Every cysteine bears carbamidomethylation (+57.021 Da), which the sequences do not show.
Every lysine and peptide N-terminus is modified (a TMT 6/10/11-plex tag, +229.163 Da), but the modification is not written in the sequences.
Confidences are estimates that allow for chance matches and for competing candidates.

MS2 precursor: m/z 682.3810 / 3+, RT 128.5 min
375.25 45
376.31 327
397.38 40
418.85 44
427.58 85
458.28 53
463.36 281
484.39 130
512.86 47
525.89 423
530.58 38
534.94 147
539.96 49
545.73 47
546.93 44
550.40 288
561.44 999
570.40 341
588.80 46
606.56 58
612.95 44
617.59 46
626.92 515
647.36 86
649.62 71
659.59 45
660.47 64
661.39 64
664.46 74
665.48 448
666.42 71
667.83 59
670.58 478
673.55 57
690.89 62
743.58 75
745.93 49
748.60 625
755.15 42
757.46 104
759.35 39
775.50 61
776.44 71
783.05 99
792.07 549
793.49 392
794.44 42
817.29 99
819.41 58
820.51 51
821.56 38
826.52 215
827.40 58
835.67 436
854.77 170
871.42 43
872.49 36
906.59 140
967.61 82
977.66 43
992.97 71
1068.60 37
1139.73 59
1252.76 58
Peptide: HSVDSVLTALQDSSK
Posterior probability: 0.99
Modified residues: only the fixed ones; Monoisotopic mass: 2044.1206 Da; Mass error: +0.3 ppm; Share of listed intensity explained: 74%; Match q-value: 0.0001; Taxon: Homo sapiens
Assignments: 376.31 [y1] | 397.38 [y5++] | 463.36 [y2] | 484.39 [b7++] | 525.89 [b8-H2O++] | 534.94 [b8++] | 539.96 [y8++] | 550.40 [y3] | 561.44 [b9-H2O++] | 570.40 [b9++] | 626.92 [b10++] | 647.36 [y4-H2O] | 665.48 [y4] | 666.42 [y4 M+1] | 690.89 [b11++] | 748.60 [b12++] | 775.50 [y5-H2O] | 776.44 [y5-NH3] | 783.05 [b13-H2O++] | 792.07 [b13++] | 793.49 [y5] | 794.44 [y5 M+1] | 826.52 [a6 or b14-H2O++] | 835.67 [b14++] | 906.59 [y6] | 967.61 [b7] | 977.66 [y7] | 1068.60 [b8] | 1139.73 [b9] | 1252.76 [b10]

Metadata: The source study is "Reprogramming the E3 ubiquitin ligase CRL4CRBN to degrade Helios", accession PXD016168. The sample under study is from Homo sapiens. The sample: run type: fraction series; strain: Jurkat; material: cells; health: T-cell acute lymphoblastic leukemia cell line; time: 4 hours; tmt channels: vehicle (DMSO) x3, ALV1 1 µM, ALV2 1 µM; fraction: 19. Protease: trypsin. The spectra come from Orbitrap Fusion Lumos, and fragmentation was by CID. MS2 resolution: low (0.5 m/z tolerance).